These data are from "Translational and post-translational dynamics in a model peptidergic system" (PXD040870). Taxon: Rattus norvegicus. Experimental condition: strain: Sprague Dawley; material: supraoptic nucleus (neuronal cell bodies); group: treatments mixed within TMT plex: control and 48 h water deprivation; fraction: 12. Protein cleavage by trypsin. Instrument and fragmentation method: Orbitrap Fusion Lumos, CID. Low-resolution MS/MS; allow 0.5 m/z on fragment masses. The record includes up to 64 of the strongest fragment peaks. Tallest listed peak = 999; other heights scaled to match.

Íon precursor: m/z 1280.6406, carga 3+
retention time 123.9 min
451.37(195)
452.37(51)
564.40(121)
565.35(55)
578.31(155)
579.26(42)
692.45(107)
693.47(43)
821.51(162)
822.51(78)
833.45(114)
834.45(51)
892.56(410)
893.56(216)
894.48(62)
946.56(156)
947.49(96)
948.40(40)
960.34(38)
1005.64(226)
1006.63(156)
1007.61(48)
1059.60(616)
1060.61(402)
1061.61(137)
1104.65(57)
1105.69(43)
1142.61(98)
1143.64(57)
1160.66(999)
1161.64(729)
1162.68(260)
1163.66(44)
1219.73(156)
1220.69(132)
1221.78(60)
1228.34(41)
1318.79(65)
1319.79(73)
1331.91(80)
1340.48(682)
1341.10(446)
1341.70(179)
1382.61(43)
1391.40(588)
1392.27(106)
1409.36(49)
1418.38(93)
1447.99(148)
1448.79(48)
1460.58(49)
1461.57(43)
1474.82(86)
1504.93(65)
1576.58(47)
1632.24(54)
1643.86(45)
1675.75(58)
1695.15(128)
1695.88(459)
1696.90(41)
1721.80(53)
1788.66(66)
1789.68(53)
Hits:
  [TMTpro]-ASDPSALLTPQEEDC[Carbamidomethyl]AEGDTEVDVIAEQLK[TMTpro] via the M+1 peak - medium
  [TMTpro]-ASDPSALLTPQ[Deamidated]EEDC[Carbamidomethyl]AEGDTEVDVIAEQLK[TMTpro] - very low
Measured neutral mass: 3838.900 Da (M+1 peak)
Identified fragments, taking the likeliest candidate: 451.37 y1, 452.37 y1 13C, 564.40 y2, 565.35 y2 13C, 578.31 b3, 579.26 b3 13C, 692.45 y3, 693.47 y3 13C, 821.51 y4, 822.51 y4 13C, 833.45 b6, 834.45 b6 13C, 892.56 y5, 893.56 y5 13C, 946.56 b7, 947.49 b7 13C, 1005.64 y6, 1006.63 y6 13C, 1059.60 b8, 1060.61 b8 13C, 1104.65 y7, 1105.69 y7 13C, 1142.61 b9-H2O, 1143.64 b9-H2O 13C, 1160.66 b9, 1161.64 b9 13C, 1219.73 y8, 1220.69 y8 13C, 1318.79 y9, 1340.48 y21^2, 1447.99 y10, 1643.86 b13, 1695.15 b29^2